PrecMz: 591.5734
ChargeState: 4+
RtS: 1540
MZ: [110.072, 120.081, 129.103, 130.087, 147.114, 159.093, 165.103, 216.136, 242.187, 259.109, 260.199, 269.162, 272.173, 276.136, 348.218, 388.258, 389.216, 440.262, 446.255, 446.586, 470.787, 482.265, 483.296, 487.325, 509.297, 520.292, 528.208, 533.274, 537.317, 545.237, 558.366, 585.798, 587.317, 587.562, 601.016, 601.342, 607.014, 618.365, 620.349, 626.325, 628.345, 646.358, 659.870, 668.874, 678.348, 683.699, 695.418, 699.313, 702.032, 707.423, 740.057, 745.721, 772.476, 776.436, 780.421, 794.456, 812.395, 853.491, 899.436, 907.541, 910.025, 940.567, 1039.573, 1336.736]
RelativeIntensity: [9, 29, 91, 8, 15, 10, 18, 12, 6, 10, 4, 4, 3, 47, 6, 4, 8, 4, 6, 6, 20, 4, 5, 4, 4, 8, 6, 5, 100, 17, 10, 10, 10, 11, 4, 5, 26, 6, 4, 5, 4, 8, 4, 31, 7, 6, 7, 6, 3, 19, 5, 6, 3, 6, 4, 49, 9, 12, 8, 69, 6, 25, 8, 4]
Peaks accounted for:
147.114	y1+ +K
260.199	y2+ +L
388.258	y4+ +GA
487.325	y5+ +V
558.366	y6+ +A
695.418	y7+ +H
348.218	y7++
853.491	y9+ +GT
1039.573	y10+ +W
520.292	y10++
620.349	y12++ +SL
1336.736	y13+ +P
668.874	y13++
446.255	y13+++
776.436	y15++ +SK
910.025	y18++ +PGL
607.014	y18+++
683.699	y20+++ +DD
745.721	y21+++ +W
545.237	b4+
699.313	b6+ +PG
812.395	b7+ +L
899.436	b8+ +S
626.325	b17+++
678.348	b19+++ +VG
702.032	b20+++ +A
129.103	y1-H2O+
130.087	y1-NH3+
242.187	y2-H2O+
659.870	y13-H2O++
528.208	b4-NH3+
587.317	precursor-NH3++++
483.296	internal-PGLSK
110.072	imm(H)
159.093	imm(W)
446.586	y13+++ iso1
Leading candidate: KWDDPGLSKPSLWGTHAVGALK, probability 99%
Modifications: none
Elemental formula: C109H167N29O30
Calculated monoisotopic mass: 2362.2434 Da
Mass error: +8.9 ppm
Intensity explained: 44%
Bond coverage: 17 of 21
Protein: Dimethyl sulfoxide reductase DmsA (DEACI_1722, A0A8S0WHC7)
Residues: 353-374
Taxon: Acididesulfobacillus acetoxydans
Order not fixed by the main ion series: P5-G6, S11-L12, G14-T15
Another precursor seems to contribute: FQLSGIPPAPR [z=2] - y2+ 272.173, b2+ 276.136, y4+ 440.262, b5+ 533.274, y5+ 537.317, b6+ 646.358, y7+ 707.423, y8+ 794.456, y9+ 907.541

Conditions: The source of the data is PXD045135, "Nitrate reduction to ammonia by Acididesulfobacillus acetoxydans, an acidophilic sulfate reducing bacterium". This one is from Acididesulfobacillus acetoxydans. Proteolysis was carried out with trypsin. For these measurements the instrument was Orbitrap Exploris 480 and fragmentation was done by HCD.